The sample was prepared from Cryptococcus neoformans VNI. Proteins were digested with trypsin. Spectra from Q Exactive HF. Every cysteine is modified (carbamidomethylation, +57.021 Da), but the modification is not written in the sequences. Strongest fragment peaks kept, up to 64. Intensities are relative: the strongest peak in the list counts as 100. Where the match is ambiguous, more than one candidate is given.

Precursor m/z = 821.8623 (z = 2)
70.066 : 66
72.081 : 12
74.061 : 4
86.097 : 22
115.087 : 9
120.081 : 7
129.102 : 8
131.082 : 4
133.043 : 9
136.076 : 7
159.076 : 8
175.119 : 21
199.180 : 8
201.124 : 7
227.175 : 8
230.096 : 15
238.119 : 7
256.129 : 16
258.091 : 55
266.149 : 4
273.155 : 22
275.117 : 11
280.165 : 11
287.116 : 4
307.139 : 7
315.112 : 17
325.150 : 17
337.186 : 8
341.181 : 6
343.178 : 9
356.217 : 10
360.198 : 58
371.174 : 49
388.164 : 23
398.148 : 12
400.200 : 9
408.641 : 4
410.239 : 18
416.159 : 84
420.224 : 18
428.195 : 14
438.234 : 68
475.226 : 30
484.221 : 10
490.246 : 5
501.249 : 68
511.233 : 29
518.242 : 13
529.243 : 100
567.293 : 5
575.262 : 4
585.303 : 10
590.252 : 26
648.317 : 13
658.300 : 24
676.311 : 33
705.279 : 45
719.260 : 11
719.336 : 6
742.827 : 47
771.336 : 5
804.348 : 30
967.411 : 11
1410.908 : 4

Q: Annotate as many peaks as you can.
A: 175.119 -> y1 +R; 360.198 -> y3 +GQ; 475.226 -> y4 +D; 590.252 -> y5 +D; 705.279 -> y6 +D; 804.348 -> y7 +V; 967.411 -> y8 +Y; 742.827 -> y12²⁺; 771.336 -> y13²⁺ +G; 159.076 -> b2 +TG; 256.129 -> b3 +P; 416.159 -> b4 +C; 529.243 -> b5 +I; 676.311 -> b6 +F; 238.119 -> b3-H2O; 398.148 -> b4-H2O; 511.233 -> b5-H2O; 658.300 -> b6-H2O; 74.061 -> a1; 131.082 -> a2; 388.164 -> a4; 501.249 -> a5; 648.317 -> a6; 230.096 -> internal PC-CO; 258.091 -> internal PC; 315.112 -> internal GPC; 371.174 -> internal PCI; 428.195 -> internal GPCI; 518.242 -> internal PCIF; 70.066 -> immonium P; 72.081 -> immonium V; 86.097 -> immonium L/I; 120.081 -> immonium F; 133.043 -> immonium C(cam); 136.076 -> immonium Y

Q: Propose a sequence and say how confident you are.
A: TGPCIFYVDDDGQR
Est. probability: 0.99

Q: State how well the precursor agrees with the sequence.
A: By calculation the m/z is 821.8619, which means an error of +0.4 ppm.